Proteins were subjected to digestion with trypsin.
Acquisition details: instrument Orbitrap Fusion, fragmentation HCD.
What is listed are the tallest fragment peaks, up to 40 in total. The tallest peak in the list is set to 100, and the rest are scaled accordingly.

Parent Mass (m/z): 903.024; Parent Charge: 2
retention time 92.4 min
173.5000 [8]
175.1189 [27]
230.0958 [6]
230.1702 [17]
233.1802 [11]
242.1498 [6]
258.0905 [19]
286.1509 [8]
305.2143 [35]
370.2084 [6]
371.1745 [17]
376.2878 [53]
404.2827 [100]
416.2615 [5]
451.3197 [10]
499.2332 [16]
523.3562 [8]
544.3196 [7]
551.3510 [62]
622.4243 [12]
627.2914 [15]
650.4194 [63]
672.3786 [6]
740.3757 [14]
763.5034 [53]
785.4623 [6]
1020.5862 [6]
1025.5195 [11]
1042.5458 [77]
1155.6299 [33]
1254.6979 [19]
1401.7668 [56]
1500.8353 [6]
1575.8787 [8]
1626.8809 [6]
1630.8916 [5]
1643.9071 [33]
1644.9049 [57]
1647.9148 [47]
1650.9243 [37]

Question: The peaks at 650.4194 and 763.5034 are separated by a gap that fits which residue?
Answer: Measured gap 113.0840 versus residue mass 113.0841: a match to leucine or isoleucine (L/I).

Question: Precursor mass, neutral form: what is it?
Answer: Mass (neutral) 1804.033 Da, computed as (m/z − 1.00728) × 2.

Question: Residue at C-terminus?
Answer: R (arginine).

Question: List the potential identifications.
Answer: (tmtpro)-VFVLPC(cam)IQQIQR
Estimated confidence: confident

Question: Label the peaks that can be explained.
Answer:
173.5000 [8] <unknown>
175.1189 [27] <y(1)>
230.0958 [6] <int. PC(cam)-CO>
230.1702 [17] <unknown>
233.1802 [11] <unknown>
242.1498 [6] <int. IQ>
258.0905 [19] <int. PC(cam)>
286.1509 [8] <y(2)-NH3>
305.2143 [35] <tag ion>
370.2084 [6] <int. IQQ>
371.1745 [17] <int. LPC(cam)>
376.2878 [53] <a(1)>
404.2827 [100] <b(1)>
416.2615 [5] <y(3)>
451.3197 [10] <unknown>
499.2332 [16] <int. PC(cam)IQ>
523.3562 [8] <a(2)>
544.3196 [7] <y(4)>
551.3510 [62] <b(2)>
622.4243 [12] <a(3)>
627.2914 [15] <int. PC(cam)IQQ>
650.4194 [63] <b(3)>
672.3786 [6] <y(5)>
740.3757 [14] <int. PC(cam)IQQI>
763.5034 [53] <b(4)>
785.4623 [6] <y(6)>
1020.5862 [6] <b(6)>
1025.5195 [11] <y(8)-NH3>
1042.5458 [77] <y(8)>
1155.6299 [33] <y(9)>
1254.6979 [19] <y(10)>
1401.7668 [56] <y(11)>
1500.8353 [6] <unknown>
1575.8787 [8] <unknown>
1626.8809 [6] <unknown>
1630.8916 [5] <unknown>
1643.9071 [33] <unknown>
1644.9049 [57] <unknown>
1647.9148 [47] <unknown>
1650.9243 [37] <unknown>

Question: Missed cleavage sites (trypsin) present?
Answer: None were missed.

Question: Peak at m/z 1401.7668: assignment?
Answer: That peak, m/z 1401.7668, is y(11): the last 11 residues (FVLPCIQQIQR), charge 1+.